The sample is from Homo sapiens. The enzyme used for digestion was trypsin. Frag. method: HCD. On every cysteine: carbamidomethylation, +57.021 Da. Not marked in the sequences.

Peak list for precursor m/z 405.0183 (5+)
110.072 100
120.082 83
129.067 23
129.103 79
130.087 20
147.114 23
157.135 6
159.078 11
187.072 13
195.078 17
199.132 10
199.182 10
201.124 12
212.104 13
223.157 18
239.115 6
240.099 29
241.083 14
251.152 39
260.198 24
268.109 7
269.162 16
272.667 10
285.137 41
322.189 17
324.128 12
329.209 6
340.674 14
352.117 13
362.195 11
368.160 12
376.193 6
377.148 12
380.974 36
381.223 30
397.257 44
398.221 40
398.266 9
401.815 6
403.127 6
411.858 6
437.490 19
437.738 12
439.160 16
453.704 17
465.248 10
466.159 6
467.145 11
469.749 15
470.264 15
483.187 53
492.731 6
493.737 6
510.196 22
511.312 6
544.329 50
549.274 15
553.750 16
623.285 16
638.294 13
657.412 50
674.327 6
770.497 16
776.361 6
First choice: QQ[+0.9840]QDLKADHDALLFHLK, 35%; alternatively Q[+0.9840]QQDLKADHDALLFHLK, 25%; alternatively QQQ[+0.9840]DLKADHDALLFHLK, 25%
These differ only in where the modification sits.
Protein: Asialoglycoprotein receptor 2 (ASGR2, P07307) | Organism: Homo sapiens | Neutral mass: 2020.055 Da
Explained peaks, taking the likeliest candidate: 110.072 -> imm H, 120.082 -> imm F, 129.103 -> y1-H2O, 483.187 -> b4-H2O, 657.412 -> y5, 544.329 -> y4, 397.257 -> y3, 285.137 -> int. FH, 398.221 -> int. LFH, 251.152 -> int. HL, 240.099 -> b2-H2O, 260.198 -> y2, 147.114 -> y1, 130.087 -> y1-NH3, 223.157 -> int. HL-CO, 770.497 -> y6, 439.160 -> int. ADHD, 241.083 -> b2-NH3, 187.072 -> int. AD, 368.160 -> b3-H2O, 159.078 -> int. AD-CO, 272.667 -> y4 2+, 199.132 -> y3 2+, 329.209 -> y5 2+